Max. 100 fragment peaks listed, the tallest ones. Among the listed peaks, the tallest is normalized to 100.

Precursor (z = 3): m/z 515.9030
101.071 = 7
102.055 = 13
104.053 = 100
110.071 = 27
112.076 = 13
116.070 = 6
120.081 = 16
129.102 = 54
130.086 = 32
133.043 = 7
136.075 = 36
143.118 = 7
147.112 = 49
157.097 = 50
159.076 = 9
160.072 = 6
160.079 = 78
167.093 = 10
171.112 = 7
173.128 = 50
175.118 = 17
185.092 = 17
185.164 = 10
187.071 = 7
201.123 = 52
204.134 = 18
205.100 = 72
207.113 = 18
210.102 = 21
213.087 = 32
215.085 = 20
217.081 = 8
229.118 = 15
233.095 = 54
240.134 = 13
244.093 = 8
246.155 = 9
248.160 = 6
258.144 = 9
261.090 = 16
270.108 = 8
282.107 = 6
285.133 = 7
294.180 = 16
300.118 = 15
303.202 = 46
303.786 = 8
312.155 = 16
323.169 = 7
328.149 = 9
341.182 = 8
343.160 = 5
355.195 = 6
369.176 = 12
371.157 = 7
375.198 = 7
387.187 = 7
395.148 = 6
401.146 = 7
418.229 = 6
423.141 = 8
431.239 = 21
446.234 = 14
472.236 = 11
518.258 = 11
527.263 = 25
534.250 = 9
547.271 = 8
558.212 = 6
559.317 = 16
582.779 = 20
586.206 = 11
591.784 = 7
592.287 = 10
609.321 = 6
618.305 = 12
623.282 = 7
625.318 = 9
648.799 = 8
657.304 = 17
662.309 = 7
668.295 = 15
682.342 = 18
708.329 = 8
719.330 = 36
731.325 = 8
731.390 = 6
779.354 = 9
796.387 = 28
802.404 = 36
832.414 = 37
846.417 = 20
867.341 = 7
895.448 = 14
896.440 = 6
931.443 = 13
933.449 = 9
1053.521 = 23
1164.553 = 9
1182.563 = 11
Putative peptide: MTMEGTVNGH(cam)HFK - 0.85
Molecular formula: C65H100N20O20S2
Theoretical neutral mass: 1544.6864 Da
Precursor mass error: +0.5 ppm
Matched intensity: 40%
Bonds covered: 10 of 12
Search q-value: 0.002
Observed mass: 1544.687 Da
Order not fixed by the main ion series: M1-T2, G5-T6
Peaks accounted for:
102.055: E immonium
104.053: M immonium
110.071: H immonium
120.081: F immonium
129.102: y1-H2O
130.086: y1-NH3
147.112: y1
205.100: a2
215.085: b2-H2O
233.095: b2
240.134: internal GTV-H2O
258.144: internal GTV
294.180: y2
387.187: internal EGTV
431.239: y3
518.258: y9-H2O^2
527.263: y9^2
582.779: y10-H2O^2
591.784: y10^2
592.287: y10^2 M+1
625.318: y4
657.304: y11^2
682.342: y5
779.354: y6-NH3
796.387: y6
895.448: y7
1053.521: y9
1164.553: y10-H2O
1182.563: y10

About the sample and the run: Sample species: Actinia fragacea. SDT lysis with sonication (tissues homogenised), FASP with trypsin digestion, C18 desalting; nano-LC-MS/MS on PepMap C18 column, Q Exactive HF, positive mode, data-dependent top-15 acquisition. Experimental condition: extract: SDT buffer protein extract, trypsin digest. The protein sample was treated with trypsin for digestion. Instrument: Q Exactive HF, HCD.